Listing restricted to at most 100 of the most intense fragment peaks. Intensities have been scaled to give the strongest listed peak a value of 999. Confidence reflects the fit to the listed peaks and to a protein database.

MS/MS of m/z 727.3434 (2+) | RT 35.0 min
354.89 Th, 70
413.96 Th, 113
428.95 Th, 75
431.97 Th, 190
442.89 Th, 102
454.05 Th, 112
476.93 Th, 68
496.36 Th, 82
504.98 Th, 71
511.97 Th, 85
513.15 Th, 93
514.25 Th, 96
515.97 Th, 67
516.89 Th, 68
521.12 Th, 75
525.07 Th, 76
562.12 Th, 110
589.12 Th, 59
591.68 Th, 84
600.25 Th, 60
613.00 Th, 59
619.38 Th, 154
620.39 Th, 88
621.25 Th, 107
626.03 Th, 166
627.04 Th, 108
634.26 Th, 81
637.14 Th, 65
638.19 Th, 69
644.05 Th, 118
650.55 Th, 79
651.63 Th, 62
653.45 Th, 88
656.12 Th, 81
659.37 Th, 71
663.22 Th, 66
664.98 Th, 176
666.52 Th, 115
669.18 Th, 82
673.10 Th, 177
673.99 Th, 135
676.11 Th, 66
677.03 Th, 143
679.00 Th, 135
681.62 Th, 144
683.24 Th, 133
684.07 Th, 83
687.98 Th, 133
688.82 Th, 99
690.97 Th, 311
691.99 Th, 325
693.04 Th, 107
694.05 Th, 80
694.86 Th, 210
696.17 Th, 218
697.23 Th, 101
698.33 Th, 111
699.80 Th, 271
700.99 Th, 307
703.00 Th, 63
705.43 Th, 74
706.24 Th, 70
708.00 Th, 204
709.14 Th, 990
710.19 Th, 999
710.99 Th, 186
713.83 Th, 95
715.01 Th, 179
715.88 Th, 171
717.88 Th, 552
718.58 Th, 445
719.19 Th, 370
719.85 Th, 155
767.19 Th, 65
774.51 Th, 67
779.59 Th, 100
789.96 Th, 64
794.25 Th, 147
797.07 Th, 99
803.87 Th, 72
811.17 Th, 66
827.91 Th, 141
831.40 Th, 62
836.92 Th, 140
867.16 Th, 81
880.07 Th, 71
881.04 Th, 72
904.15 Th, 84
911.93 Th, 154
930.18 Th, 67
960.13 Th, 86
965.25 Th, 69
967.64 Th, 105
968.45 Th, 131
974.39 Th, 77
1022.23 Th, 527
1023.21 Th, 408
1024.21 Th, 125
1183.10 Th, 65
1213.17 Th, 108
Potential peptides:
1. TDTNPEGLTASYGK: very likely
Modified residues: none; Chemical formula: C61H96N16O25; Monoisotopic mass: 1452.6733 Da; Precursor mass error: -0.7 ppm; Intensity explained: 20%; Bond coverage: 6 of 13; Neutral mass: 1452.672 Da
Fragment annotation: b4-18 (413.96); b4 (431.97); y4 (454.05); b5-17 (511.97); y5 (525.07); y12(2+) (619.38); y6 (626.03); b7 (715.01); prec-18(2+) (717.88); prec-17(2+) (719.19); b8-17 (811.17); y10 (1022.23); y10 M+1 (1023.21)

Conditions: Enzyme: trypsin. Precursor fragmentation: CID. Low-resolution MS/MS; allow 0.5 m/z on fragment masses.